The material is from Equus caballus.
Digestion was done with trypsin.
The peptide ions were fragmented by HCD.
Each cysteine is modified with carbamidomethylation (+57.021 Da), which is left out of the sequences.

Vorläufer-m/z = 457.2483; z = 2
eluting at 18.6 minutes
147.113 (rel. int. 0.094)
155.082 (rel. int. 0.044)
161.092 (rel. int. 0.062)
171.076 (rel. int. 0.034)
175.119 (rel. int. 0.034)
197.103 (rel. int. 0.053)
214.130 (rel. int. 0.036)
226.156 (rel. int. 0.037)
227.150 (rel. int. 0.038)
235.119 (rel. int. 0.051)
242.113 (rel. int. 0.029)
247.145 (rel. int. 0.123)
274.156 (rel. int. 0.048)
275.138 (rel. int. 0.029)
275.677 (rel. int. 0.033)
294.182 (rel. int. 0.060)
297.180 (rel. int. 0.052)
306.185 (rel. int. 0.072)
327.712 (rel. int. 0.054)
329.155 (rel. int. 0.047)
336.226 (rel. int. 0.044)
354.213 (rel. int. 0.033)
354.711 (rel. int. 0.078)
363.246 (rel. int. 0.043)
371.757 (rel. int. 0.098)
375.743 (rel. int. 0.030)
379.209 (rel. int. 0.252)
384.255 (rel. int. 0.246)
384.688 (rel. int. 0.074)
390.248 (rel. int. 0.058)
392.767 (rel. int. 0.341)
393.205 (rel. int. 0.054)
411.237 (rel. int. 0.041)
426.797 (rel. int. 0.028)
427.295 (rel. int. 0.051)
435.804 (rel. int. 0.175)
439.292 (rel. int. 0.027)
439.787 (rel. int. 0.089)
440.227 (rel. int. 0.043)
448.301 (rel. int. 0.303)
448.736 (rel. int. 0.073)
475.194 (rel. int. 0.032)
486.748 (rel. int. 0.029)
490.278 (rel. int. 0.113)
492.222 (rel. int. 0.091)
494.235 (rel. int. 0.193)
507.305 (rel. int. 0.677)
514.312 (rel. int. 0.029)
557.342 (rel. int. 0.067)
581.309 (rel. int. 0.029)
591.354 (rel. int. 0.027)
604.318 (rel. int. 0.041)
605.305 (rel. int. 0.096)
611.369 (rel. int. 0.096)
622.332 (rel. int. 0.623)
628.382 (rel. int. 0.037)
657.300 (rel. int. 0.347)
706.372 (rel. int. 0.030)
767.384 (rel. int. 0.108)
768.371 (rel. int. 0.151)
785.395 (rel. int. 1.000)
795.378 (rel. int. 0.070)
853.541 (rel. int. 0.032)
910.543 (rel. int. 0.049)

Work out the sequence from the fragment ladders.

A precursor at m/z 457.2483 with charge 2+ means a neutral mass of 912.482 Da.

Stepping through the y ions from the C-terminus, beginning from water plus a proton (19.018):
y1 147.113: +128.095 = K
y2 294.182: +147.069 = F
y4 507.305: +213.123 = maybe G + R, or N + V; order not shown
y5 622.332: +115.027 = D
y6 785.395: +163.063 = Y
From the last y ion up to MH+: 128.09 = K

Combined: KYD<gap 213.123>FK. These steps give only the mass of each gap.

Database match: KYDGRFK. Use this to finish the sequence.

The gap of 213.123 is GR, calculated 213.123.
The whole peptide comes to 912.482 Da, against 912.482 measured.

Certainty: 0.99
Identified fragments: y1 +K = 147.113, y2 +F = 294.182, y4 +GR = 507.305, y5 +D = 622.332, y6 +Y = 785.395, y6²⁺ = 393.205, b6 = 767.384, y4-NH3 = 490.278, y5-H2O = 604.318, y5-NH3 = 605.305, y6-NH3 = 768.371, y6-NH3²⁺ = 384.688, b2-H2O = 274.156, b2-NH3 = 275.138, parent-NH3²⁺ = 448.736, internal GR = 214.130, internal DGR = 329.155, internal YDGR = 492.222